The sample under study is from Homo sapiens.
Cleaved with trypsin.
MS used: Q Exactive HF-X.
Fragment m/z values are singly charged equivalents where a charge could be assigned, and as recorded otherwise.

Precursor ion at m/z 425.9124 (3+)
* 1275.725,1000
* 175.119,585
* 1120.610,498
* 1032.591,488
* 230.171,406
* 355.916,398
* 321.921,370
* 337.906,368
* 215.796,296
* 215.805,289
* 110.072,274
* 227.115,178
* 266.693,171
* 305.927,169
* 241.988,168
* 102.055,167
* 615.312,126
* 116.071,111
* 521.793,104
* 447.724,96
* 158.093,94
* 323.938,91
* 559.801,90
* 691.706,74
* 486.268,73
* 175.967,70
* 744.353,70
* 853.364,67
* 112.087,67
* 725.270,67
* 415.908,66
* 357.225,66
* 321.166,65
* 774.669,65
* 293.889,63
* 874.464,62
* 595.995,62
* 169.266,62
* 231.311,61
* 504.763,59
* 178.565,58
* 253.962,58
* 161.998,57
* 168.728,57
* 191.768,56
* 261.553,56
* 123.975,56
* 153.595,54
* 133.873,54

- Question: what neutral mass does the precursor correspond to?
  Taking the proton mass 1.00728 off the m/z and then multiplying by 3 gives 1274.715 Da.

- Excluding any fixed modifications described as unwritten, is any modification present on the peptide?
  Yes. Modification entry: a TMT 6/10/11-plex tag on K7.

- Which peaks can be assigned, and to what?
  p 1275.725 | y1 175.119 | y6 1032.591 | cleaved tag 230.171 | b2-NH3 227.115 | y2^2 266.693 | immonium E 102.055 | b5 615.312 | y1-NH3 158.093 | b4 486.268 | b6 744.353 | immonium R-NH3 112.087 | b3 357.225

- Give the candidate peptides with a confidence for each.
  1) SRLEEEK(+229.16)R [0.99]

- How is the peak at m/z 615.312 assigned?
  m/z 615.312 is labelled b5, which refers to the first 5 residues (SRLEE), charge 1+.